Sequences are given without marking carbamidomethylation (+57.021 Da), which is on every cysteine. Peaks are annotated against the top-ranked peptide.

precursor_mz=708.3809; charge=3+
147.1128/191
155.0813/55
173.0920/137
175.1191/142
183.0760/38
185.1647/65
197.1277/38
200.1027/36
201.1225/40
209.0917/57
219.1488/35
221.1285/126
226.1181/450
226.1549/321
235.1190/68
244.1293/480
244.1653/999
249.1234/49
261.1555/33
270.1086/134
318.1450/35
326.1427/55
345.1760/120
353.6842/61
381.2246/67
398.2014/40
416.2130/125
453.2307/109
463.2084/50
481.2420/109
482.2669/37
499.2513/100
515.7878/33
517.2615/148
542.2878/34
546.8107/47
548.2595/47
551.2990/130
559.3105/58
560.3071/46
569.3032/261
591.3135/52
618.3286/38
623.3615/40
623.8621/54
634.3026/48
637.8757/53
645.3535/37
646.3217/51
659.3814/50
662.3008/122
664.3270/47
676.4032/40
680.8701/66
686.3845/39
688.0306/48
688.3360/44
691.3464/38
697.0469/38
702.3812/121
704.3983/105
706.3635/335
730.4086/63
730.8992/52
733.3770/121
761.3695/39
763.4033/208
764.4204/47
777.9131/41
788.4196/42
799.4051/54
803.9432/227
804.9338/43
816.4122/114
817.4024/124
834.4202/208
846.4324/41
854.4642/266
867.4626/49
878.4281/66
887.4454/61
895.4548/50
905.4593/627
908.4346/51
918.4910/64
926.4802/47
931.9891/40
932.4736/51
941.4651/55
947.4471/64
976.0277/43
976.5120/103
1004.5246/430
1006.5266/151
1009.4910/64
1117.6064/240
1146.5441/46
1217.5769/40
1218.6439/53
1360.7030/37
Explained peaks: 147.1128 (y1 +K), 244.1653 (y2 +P), 381.2246 (y3 +H), 482.2669 (y4 +T), 569.3032 (y5 +S), 706.3635 (y6 +H), 353.6842 (y6(2+)), 834.4202 (y7 +Q), 905.4593 (y8 +A), 453.2307 (y8(2+)), 1004.5246 (y9 +V), 1117.6064 (y10 +L), 559.3105 (y10(2+)), 623.3615 (y11(2+) +K), 680.8701 (y12(2+) +D), 730.4086 (y13(2+) +V), 803.9432 (y14(2+) +F), 854.4642 (y15(2+) +T), 976.0277 (y17(2+) +DK), 173.0920 (b2 +AT), 416.2130 (b4 +DK), 517.2615 (b5 +T), 664.3270 (b6 +F), 763.4033 (b7 +V), 878.4281 (b8 +D), 1006.5266 (b9 +K), 560.3071 (b10(2+) +L), 645.3535 (b12(2+) +VA), 777.9131 (b14(2+) +QH), 226.1549 (y2-H2O), 551.2990 (y5-H2O), 345.1760 (y6-NH3(2+)), 816.4122 (y7-H2O), 817.4024 (y7-NH3), 887.4454 (y8-H2O), 155.0813 (b2-H2O), 270.1086 (b3-H2O), 398.2014 (b4-H2O), 499.2513 (b5-H2O), 646.3217 (b6-H2O), 702.3812 (prec-H2O(3+)), 200.1027 (int(AQ)), 221.1285 (int(TF-CO)), 235.1190 (int(HP)), 244.1293 (int(DK)), 249.1234 (int(TF)), 463.2084 (int(HSTH)), 623.8621 (y11(2+) 13C)
Candidate peptides:
1. ATDKTFVDKLVAQHSTHPK (0.99)
Modified residues: none; Formula: C94H151N27O29; Theoretical neutral mass: 2122.1171 Da; Precursor mass error: +1.8 ppm; Explained intensity: 70%; Bond coverage: 16 of 18; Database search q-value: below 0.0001; Source protein: Myosin motor domain-containing protein (DPMN_026642, A0A9D4RDQ0); Location: 442-460; Species: Dreissena polymorpha

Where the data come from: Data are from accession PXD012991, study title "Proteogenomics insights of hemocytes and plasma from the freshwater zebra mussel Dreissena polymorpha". The sample was obtained from Dreissena polymorpha. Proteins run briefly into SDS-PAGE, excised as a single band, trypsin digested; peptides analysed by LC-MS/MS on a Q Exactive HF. Cleaved with trypsin.